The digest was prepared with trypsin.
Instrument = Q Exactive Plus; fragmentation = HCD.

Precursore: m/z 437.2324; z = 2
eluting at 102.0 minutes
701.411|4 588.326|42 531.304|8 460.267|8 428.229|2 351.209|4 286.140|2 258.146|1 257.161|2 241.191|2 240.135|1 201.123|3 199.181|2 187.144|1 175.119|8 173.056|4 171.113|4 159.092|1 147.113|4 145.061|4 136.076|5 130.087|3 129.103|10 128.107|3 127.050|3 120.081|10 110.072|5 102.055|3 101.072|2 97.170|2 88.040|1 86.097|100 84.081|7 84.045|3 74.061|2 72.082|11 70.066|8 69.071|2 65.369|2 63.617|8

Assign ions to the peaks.
175.119: y1; 460.267: y3; 531.304: y4; 588.326: y5; 701.411: y6; 351.209: y6(2+); 173.056: b2; 286.140: b3; 257.161: y2-17; 145.061: a2; 258.146: a3; 428.229: precursor-18(2+); 171.113: int IG; 72.082: imm(V); 86.097: imm(L/I); 88.040: imm(D); 159.092: imm(W)

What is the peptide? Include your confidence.
GDIGAWVR
Confidence: 0.99
Other candidates: none